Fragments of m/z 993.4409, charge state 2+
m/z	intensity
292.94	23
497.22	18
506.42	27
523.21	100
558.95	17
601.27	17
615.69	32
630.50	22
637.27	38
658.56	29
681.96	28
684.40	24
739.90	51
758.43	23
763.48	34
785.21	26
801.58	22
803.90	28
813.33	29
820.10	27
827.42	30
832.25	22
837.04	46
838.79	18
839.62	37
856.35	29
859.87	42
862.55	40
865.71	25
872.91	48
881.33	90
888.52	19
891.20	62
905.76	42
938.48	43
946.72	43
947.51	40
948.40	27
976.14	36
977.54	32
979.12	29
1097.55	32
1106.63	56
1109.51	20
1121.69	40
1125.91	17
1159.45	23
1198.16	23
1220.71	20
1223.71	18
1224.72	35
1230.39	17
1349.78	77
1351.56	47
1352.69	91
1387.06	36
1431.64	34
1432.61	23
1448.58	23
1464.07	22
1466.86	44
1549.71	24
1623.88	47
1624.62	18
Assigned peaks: 523.21 (y5); 637.27 (y6); 763.48 (b6); 862.55 (b7); 977.54 (b8); 1106.63 (b9); 1220.71 (b10); 1223.71 (y11); 1349.78 (b11); 1351.56 (y12); 1623.88 (b13)
Interpretation: TYEQIKVDENENC(+57.02)SSLG
Match probability: 0.99
Mods: carbamidomethylation on C13
Elemental formula: C81H128N22O34S
Calculated mass: 1984.8684 Da
Matched intensity: 23%
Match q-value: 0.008
Protein: Regulation of nuclear pre-mRNA domain-containing protein 1A (RPRD1A, Q96P16)
Position in protein: 139-155
Species: Homo sapiens

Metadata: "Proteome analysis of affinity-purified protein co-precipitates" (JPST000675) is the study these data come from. The sample comes from Homo sapiens. Conditions of this sample: strain: HEK293T; material: nucleosome/chromatin fraction; extract: affinity purification. The proteins underwent trypsin digestion. MS2 resolution: low (0.5 m/z tolerance).